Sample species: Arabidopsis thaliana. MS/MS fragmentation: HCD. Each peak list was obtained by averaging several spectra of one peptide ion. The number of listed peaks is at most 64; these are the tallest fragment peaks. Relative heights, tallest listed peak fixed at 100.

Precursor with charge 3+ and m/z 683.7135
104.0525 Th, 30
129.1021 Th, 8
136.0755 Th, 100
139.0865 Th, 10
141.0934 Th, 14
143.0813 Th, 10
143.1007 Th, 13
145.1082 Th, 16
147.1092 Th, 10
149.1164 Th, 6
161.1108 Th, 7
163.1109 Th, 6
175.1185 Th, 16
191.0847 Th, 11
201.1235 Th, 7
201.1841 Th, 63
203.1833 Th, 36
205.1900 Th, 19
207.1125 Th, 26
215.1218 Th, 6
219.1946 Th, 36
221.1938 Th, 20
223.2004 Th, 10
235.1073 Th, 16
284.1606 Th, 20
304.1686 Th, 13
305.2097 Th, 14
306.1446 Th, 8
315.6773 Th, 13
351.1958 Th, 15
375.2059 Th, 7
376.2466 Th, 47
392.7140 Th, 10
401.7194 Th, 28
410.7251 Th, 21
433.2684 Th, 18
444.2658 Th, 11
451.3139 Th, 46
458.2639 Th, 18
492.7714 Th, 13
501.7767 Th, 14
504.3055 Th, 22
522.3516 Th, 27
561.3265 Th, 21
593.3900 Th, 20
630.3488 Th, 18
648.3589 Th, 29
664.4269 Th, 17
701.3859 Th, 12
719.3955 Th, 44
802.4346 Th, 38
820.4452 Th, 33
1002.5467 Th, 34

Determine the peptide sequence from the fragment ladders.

The precursor sits at m/z 683.7135 with charge 3+, so the neutral mass is 2048.119 Da.

Here is the y series, read from the C-terminus and starting from water plus a proton (19.018):
y1 451.3139: +432.2961 = K(+304.21)
y2 522.3516: +71.0377 = A
y3 593.3900: +71.0384 = A
y4 664.4269: +71.0369 = A
MH+ exceeds the last y ion by 1384.70, corresponding to a gap (residues unknown)

b series, N-terminal end first, starting from the mass of a proton (1.007):
b1 376.2466: +375.2393 = A with the terminal +304.21
b2 433.2684: +57.0218 = G
b3 504.3055: +71.0371 = A
b4 561.3265: +57.0210 = G
b5 648.3589: +87.0324 = S
b6 719.3955: +71.0366 = A
b7 820.4452: +101.0497 = T

b 820.4452 plus y 664.4269 differs from the neutral mass plus two protons by 565.26 = a gap (residues unknown)

So far the sequence reads [+304.2054]-AGAGSAT[565.26 Da]AAAK[+304.2054], with masses in place of the unread parts.

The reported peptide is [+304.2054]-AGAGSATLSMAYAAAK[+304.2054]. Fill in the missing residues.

LSMAY accounts for the 565.26 gap (calc. 565.257).
The whole peptide comes to 2048.119 Da, against 2048.119 measured.

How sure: 99%
Peak identities: 451.3139 -> y1, 522.3516 -> y2, 593.3900 -> y3, 664.4269 -> y4, 701.3859 -> y11(2+), 376.2466 -> b1, 433.2684 -> b2, 504.3055 -> b3, 561.3265 -> b4, 648.3589 -> b5, 719.3955 -> b6, 820.4452 -> b7, 630.3488 -> b5-H2O, 802.4346 -> b7-H2O, 1002.5467 -> b9-H2O, 143.0813 -> int AA, 201.1235 -> int LS, 207.1125 -> int AY-CO, 235.1073 -> int AY, 306.1446 -> int AYA, 104.0525 -> imm(M), 136.0755 -> imm(Y), 305.2097 -> tag ion